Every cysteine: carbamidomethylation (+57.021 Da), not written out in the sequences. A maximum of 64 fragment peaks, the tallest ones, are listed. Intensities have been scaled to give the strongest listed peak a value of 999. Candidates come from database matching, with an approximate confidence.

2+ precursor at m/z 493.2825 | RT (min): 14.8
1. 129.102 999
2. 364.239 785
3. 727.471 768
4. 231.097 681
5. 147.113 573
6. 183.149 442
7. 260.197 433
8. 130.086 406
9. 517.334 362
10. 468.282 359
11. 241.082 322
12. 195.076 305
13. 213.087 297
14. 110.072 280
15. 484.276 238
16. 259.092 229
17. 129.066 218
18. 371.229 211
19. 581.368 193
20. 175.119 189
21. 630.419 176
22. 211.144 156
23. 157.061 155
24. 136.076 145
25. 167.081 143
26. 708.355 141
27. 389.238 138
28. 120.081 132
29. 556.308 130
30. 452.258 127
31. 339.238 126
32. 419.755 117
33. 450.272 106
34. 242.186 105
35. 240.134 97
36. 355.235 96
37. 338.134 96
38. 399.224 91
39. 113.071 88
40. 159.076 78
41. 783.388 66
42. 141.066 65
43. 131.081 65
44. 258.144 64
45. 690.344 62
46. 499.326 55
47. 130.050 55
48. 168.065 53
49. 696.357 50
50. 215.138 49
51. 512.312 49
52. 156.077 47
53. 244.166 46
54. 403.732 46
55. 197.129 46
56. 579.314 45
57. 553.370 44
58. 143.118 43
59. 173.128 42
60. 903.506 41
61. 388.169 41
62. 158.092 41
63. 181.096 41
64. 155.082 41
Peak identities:
y1: 147.113
y2: 260.197
y3: 389.238
y4: 517.334
y5: 630.419
y6: 727.471
y6^2: 364.239
b2: 259.092
y1-H2O: 129.102
y1-NH3: 130.086
y2-H2O: 242.186
y3-H2O: 371.229
y4-H2O: 499.326
y6-H2O^2: 355.235
y7-H2O^2: 419.755
b2-H2O: 241.082
b3-H2O: 338.134
b5-H2O: 579.314
b6-H2O: 708.355
a2: 231.097
p-H2O^2: 484.276
internal-PI-CO: 183.149
internal-PI: 211.144
internal-KE-H2O: 240.134
internal-KE: 258.144
internal-PIK: 339.238
internal-EPIK: 468.282
internal-PIKEI: 581.368
Matches: {"EEPIKEIK": "firm"}
Modifications: none; Elemental formula: C44H76N10O15; Mass error: +1.3 ppm; Explained intensity: 71%; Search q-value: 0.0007; Source protein: Transcription elongation regulator 1 (TCERG1, O14776); Position in protein: 496-503; Taxon: Homo sapiens; Precursor neutral mass: 984.550 Da

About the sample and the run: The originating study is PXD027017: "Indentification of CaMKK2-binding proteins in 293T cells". organism=Homo sapiens. Cleaved with trypsin. The instrument in this experiment was Q Exactive; ions were fragmented by HCD.